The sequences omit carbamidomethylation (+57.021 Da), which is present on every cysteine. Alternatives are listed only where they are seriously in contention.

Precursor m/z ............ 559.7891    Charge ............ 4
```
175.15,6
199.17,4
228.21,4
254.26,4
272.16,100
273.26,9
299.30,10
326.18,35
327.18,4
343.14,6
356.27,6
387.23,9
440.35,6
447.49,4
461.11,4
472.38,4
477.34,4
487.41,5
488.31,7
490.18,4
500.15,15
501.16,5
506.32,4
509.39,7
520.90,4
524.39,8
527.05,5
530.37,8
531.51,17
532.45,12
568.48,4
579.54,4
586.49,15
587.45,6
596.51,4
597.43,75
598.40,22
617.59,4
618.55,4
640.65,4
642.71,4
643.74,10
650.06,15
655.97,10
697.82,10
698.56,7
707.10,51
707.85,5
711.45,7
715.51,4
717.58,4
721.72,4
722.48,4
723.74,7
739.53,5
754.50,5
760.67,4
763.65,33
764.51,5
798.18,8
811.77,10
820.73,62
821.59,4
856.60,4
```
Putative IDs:
  EGALHREEIVYDLNPLDPR	secure
Formula: C98H154N28O32 | Theoretical neutral mass: 2235.1284 Da | Precursor error: -0.5 ppm | Explained intensity: 58% | Cleavages seen: 8 of 18 | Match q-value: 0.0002 | Neutral mass: 2235.127 Da | Order not shown by the fragments: E1-E7, E8-D12
Ions assigned:
272.16: y2
597.43: y5
820.73: b14 2+
707.10: b12 2+
763.65: b13 2+
598.40: y5 M+1
500.15: y4
299.30: y5 2+
655.97: b17 3+
697.82: b12-H2O 2+
811.77: b14-H2O 2+ or b14-NH3 2+
387.23: y3
711.45: y6
175.15: y1
501.16: y4 M+1
722.48: y12 2+

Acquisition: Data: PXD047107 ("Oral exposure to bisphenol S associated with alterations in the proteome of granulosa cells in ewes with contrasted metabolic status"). The sample material stems from Ovis aries. Experimental condition: strain: Ile-de-France; material: granulosa cells from preovulatory follicles; fraction: gel band 1. Protease used: trypsin. The data come from LTQ Orbitrap Velos. Low-resolution MS/MS; allow 0.5 m/z on fragment masses.